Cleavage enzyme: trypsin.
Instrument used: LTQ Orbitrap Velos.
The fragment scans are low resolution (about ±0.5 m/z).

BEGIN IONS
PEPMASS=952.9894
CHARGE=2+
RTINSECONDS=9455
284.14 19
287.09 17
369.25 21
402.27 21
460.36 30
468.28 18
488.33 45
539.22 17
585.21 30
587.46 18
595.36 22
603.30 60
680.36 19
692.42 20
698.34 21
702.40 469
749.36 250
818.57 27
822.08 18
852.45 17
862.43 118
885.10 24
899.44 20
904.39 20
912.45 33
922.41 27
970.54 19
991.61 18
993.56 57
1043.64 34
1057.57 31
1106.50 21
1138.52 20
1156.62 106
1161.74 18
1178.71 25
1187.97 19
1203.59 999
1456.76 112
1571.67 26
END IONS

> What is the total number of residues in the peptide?
Residue count: 17.

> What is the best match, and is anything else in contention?
AYVDPGVPLMLPYNAER, 99%

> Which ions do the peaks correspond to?
mz,ion
1203.59,y10
702.40,b7
749.36,y6
862.43,y7
1456.76,y13
1156.62,b11
603.30,b6
993.56,y8
488.33,y8-H2O^2
1043.64,b10
912.45,b9
585.21,b6-H2O
1571.67,y14
1106.50,y9
1138.52,b11-H2O
287.09,y2-NH3

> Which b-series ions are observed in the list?
b6, b7, b9, b10 and b11.

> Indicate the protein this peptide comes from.
Hypothetical_protein_conserved (CGC20_26880, A0A504XV02), residues 158 to 174 (not unique: other genes encoding it, 2).

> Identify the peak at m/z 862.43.
Identity of m/z 862.43: y7 - the last 7 residues (LPYNAER), charge 1+.